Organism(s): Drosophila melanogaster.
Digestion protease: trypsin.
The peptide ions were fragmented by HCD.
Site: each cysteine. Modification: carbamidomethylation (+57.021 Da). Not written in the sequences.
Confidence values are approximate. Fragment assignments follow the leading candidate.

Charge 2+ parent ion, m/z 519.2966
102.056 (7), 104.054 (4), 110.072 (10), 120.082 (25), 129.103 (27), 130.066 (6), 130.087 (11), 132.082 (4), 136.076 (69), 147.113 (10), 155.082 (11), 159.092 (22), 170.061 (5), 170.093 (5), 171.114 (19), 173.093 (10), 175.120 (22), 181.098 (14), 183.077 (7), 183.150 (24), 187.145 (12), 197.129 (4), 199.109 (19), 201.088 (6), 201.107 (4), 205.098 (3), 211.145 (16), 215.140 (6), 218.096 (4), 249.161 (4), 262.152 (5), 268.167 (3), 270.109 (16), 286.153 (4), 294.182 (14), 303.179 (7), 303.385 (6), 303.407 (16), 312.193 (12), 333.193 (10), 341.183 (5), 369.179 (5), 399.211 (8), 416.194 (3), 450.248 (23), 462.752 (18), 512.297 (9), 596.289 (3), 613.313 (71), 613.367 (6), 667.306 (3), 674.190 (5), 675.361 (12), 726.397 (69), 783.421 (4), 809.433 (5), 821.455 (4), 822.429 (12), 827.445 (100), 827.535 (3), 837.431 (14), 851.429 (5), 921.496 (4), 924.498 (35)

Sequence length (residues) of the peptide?
Length: 8 residues.

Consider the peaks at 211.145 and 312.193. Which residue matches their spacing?
For a gap of 101.048, the match is threonine (T), with residue mass 101.048.

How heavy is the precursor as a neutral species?
Taking the proton mass 1.00728 off the m/z and then multiplying by 2 gives 1036.579 Da.

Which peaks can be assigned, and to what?
175.120 is y1, 303.179 is y2, 450.248 is y3, 613.313 is y4, 726.397 is y5, 827.445 is y6, 924.498 is y7, 462.752 is y7^2+, 211.145 is b2, 312.193 is b3, 286.153 is y2-17, 596.289 is y4-17, 809.433 is y6-18, 294.182 is b3-18, 183.150 is a2, 171.114 is int PT-28, 181.098 is int PT-18, 187.145 is int TL-28, 197.129 is int TL-18, 199.109 is int PT, 215.140 is int TL, 120.082 is immonium F, 136.076 is immonium Y

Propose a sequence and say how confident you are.
1. LPTLYFQR: almost certain, 99%

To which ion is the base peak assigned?
That's y6 at m/z 827.445, in other words the last 6 residues (TLYFQR), charge 1+.

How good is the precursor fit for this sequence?
Theoretical m/z 519.2926; mass error +7.8 ppm.

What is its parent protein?
SD01848p (CPT2, Q8MQY1), residues 65 to 72.